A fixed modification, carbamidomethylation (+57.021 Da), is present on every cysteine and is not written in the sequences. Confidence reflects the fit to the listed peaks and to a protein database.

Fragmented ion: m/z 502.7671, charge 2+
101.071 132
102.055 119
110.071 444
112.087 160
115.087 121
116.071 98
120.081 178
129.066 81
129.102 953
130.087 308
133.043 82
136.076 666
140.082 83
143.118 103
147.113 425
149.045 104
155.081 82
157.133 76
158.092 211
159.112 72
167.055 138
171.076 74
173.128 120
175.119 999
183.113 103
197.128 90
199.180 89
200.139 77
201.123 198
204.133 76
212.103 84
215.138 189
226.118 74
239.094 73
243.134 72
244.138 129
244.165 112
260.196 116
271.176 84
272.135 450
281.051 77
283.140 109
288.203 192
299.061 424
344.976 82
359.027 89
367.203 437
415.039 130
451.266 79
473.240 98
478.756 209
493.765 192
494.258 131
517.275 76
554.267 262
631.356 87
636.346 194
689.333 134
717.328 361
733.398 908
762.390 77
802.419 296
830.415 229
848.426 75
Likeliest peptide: [Formyl]-SRPGQYIR
Confidence: 0.75
Close rivals: S[Formyl]RPGQYIR (0.05); anything else (0.20)
The doubt is over which residue is modified.
Protein: Na(+)/H(+) exchange regulatory cofactor NHE-RF2 (Nherf2, Q9JHL1); Protein positions: 170-177
Annotation (best match):
y1: 175.119
y6: 733.398
imm(Y): 136.076
b2: 272.135
y6++: 367.203
b6: 717.328
a7: 802.419
b5: 554.267
b7: 830.415
y1-NH3: 158.092
y5: 636.346
p-H2O++: 493.765
y2: 288.203
imm(R-NH3): 112.087
a6: 689.333
imm(Q): 101.071
p-NH3++: 494.258
a2: 244.138
internal PGQ: 283.140
y2-NH3: 271.176
internal PG: 155.081
y3: 451.266

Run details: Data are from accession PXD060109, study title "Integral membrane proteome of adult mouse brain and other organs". In terms of species, the sample is from Mus musculus. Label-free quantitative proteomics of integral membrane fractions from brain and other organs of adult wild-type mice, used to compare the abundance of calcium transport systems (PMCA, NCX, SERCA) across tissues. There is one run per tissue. The peptides result from digestion with trypsin.